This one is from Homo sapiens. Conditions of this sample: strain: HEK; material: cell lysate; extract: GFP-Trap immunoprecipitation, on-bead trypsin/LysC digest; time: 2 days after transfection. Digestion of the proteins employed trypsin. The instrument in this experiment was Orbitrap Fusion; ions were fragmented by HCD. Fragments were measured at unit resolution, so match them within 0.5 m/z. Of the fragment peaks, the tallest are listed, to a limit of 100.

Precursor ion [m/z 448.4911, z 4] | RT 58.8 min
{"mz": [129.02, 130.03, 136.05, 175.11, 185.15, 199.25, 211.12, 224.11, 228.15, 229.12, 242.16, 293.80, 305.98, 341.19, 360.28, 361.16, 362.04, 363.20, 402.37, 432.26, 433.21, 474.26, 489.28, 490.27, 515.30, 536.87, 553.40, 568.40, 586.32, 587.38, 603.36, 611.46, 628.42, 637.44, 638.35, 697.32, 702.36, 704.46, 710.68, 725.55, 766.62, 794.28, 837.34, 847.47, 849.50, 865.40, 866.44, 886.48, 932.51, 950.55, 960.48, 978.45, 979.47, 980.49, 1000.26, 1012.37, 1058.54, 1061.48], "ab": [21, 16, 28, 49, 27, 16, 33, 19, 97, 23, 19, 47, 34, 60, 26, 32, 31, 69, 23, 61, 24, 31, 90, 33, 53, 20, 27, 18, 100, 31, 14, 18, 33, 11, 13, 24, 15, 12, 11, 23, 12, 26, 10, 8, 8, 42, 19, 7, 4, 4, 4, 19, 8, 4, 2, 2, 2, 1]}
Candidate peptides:
- QRIGMARMFYHRPK (good, 90%)
Mods: none
Molecular formula: C79H127N27O17S2
Calculated mass: 1789.9345 Da
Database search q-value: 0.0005
Taxon: Homo sapiens
Precursor neutral mass: 1789.935 Da
Assignments:
  586.32 b5
  228.15 b4(2+)
  293.80 b5(2+)
  587.38 b5+i
  136.05 immonium Y
  697.32 y11(2+)
  129.02 y1-H2O
  978.45 y7
  603.36 y9(2+)
  847.47 y6
  979.47 y7+i
  960.48 y7-H2O